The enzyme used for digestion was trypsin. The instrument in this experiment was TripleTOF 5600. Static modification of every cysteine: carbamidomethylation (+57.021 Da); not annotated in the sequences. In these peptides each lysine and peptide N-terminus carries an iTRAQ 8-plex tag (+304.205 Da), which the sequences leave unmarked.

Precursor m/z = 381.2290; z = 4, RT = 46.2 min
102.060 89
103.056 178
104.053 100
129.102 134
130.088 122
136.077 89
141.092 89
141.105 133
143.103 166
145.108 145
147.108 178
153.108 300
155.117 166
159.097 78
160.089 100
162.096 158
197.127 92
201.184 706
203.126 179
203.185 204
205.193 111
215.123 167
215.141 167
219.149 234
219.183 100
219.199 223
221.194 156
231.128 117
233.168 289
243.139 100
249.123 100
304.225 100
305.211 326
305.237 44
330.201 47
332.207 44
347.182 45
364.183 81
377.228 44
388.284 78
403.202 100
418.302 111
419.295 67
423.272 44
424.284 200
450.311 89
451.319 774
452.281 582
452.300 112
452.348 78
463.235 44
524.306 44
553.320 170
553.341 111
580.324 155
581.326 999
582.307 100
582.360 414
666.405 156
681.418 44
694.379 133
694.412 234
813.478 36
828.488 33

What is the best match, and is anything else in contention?
* FELFVMK: 0.99

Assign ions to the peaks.
imm M 104.053, intact tag 305.211, a1 424.284, y1 451.319, b1 452.281, a2 553.320, b2 581.326, y2 582.360, a3 666.405, y3 681.418, b3 694.412, y4 828.488

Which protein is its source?
Lysine--tRNA ligase (Kars1, Q99MN1), residues 484 to 490.